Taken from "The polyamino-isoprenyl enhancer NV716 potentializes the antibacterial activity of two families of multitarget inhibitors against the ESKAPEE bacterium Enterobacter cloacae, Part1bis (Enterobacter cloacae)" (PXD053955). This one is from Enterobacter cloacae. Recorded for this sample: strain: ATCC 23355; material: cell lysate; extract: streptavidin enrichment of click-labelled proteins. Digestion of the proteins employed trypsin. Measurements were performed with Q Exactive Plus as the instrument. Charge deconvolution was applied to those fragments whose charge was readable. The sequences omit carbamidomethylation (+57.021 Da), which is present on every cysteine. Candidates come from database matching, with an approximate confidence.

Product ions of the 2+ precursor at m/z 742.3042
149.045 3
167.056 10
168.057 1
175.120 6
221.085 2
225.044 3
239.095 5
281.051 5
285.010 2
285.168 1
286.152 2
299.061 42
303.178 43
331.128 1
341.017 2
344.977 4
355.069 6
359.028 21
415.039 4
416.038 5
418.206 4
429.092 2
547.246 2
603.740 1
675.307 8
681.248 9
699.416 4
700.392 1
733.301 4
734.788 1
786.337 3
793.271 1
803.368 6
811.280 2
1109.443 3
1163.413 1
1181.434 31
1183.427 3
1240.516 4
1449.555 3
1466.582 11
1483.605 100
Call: GGESVNDQGAEDQR, carrying a sodium ion in place of a proton (+21.982 Da) at an undetermined site
Conf.: 90%
Neutral mass: 1482.594 Da
Marked peaks: 1483.605 = p, 303.178 = y2, 1181.434 = b12, 681.248 = b7, 675.307 = y6, 803.368 = y7, 175.120 = y1, 1240.516 = y11, 733.301 = p-H2O 2+, 418.206 = y3, 786.337 = y7-NH3, 286.152 = y2-NH3, 547.246 = y4, 331.128 = b4, 285.168 = y2-H2O